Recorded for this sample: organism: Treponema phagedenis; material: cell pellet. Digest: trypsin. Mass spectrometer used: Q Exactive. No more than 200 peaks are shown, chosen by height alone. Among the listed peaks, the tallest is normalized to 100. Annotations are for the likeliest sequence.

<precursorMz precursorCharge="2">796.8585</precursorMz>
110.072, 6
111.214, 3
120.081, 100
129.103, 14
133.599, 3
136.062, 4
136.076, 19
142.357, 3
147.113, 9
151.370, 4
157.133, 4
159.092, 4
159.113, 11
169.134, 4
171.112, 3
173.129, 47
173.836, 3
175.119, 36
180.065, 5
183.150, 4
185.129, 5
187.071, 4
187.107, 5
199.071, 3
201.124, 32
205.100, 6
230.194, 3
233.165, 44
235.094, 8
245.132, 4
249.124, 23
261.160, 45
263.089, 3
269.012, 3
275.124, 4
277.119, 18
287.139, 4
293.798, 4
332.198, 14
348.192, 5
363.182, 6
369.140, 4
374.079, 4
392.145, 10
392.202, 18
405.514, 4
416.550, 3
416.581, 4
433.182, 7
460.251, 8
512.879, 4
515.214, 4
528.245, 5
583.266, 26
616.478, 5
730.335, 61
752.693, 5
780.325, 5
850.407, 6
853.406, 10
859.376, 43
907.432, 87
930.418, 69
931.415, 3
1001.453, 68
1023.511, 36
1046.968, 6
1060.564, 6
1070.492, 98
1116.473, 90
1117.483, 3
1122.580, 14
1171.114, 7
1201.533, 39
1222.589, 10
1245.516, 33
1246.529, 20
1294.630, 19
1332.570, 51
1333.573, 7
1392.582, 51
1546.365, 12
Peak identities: 120.08 (F immonium), 136.08 (Y immonium), 173.13 (a2), 175.12 (y1), 187.07 (int DA), 201.12 (b2), 233.17 (int LF-CO), 249.12 (int FE-CO), 261.16 (int LF), 277.12 (int FE), 348.19 (b3), 363.18 (y3), 392.15 (int FED), 583.27 (y5), 730.34 (y6), 859.38 (y7), 930.42 (y8), 931.42 (y8 13C), 1001.45 (y9), 1116.47 (y10), 1117.48 (y10 13C), 1245.52 (y11), 1246.53 (y11 13C), 1392.58 (y12)
Call: SLFEDAAEFGYGMR, 0.99
Mods: none; Explained intensity: 57%; Cleavages seen: 10 of 13; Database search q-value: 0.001; Cleavage: one end was not made by the enzyme